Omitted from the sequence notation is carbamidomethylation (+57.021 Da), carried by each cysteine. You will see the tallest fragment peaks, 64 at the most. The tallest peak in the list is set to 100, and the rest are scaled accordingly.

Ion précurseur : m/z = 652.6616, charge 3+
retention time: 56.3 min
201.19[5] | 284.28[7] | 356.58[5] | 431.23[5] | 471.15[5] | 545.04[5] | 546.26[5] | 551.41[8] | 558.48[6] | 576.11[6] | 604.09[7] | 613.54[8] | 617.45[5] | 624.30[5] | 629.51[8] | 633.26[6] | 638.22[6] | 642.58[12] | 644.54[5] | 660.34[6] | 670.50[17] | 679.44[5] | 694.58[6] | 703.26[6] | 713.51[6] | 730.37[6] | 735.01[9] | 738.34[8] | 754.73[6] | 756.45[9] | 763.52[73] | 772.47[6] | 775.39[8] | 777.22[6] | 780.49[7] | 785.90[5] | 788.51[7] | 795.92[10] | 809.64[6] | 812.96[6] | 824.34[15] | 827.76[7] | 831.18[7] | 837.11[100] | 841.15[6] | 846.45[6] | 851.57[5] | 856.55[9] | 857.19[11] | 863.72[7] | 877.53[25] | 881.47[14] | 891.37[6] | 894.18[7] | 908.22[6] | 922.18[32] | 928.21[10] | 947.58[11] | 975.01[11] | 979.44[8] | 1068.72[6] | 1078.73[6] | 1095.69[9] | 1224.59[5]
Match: IGIFGEDEDVTTKAFTGR [99%]
Chemical formula: C86H134N22O30 | Calculated monoisotopic mass: 1954.9636 Da | Explained intensity: 44% | Bonds covered: 11 of 17 | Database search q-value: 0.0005 | Protein match: Calcium-transporting ATPase (ATP2A2, A0ABM5F2E0) | Taxon: Pogona vitticeps | Residues whose order the peaks leave open: G2-I3, D9-V10, A14-R18
Ions assigned: b3 = 284.28; y5 = 551.41; b6 = 617.45; y12++ = 670.50; y6 = 679.44; y13++ = 735.01; y14++ = 763.52; y7 = 780.49; y15++ = 837.11; y8 = 881.47; y17++ = 922.18; y10 = 1095.69; y11 = 1224.59

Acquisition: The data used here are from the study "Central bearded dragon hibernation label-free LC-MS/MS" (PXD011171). This one is from Pogona vitticeps. The protein sample was treated with trypsin for digestion. The data come from Orbitrap Fusion Lumos. Low-resolution MS/MS; allow 0.5 m/z on fragment masses.